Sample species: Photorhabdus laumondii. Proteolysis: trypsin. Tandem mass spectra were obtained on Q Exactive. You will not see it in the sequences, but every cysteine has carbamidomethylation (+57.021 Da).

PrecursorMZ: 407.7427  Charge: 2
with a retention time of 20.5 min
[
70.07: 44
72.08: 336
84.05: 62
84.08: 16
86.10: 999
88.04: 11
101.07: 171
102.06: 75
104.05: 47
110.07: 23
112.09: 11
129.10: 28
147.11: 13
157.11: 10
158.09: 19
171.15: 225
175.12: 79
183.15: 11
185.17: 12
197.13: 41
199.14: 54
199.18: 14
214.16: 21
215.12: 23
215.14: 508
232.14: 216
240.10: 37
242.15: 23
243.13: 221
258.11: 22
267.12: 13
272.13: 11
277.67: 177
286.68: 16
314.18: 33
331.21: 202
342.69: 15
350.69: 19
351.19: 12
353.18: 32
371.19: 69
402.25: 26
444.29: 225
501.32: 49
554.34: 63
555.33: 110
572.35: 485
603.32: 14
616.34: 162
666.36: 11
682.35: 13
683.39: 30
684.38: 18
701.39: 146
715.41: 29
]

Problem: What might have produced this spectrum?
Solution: LEQLVGR
Assignment confidence: 99%
Other contenders: none close

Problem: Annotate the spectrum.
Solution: 72.08 immonium V; 84.05 immonium E-H2O; 86.10 immonium L/I; 101.07 immonium Q; 102.06 immonium E; 112.09 immonium R-NH3; 157.11 y(1)-H2O; 158.09 y(1)-NH3; 175.12 y(1); 214.16 QL-CO internal; 215.12 y(2)-NH3; 215.14 a(2); 232.14 y(2); 240.10 EQ-H2O internal; 242.15 QL internal; 243.13 b(2); 258.11 EQ internal; 286.68 y(5)²⁺; 331.21 y(3); 342.69 y(6)-NH3²⁺; 353.18 b(3)-H2O; 371.19 b(3); 444.29 y(4); 555.33 y(5)-NH3; 572.35 y(5); 683.39 y(6)-H2O; 684.38 y(6)-H2O isotope; 701.39 y(6)

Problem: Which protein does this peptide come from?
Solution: Transcriptional regulator LrhA (lrhA, A0A6L9JNX2), residues 49 to 55.

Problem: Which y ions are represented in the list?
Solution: y1, y2, y3, y4, y5 and y6.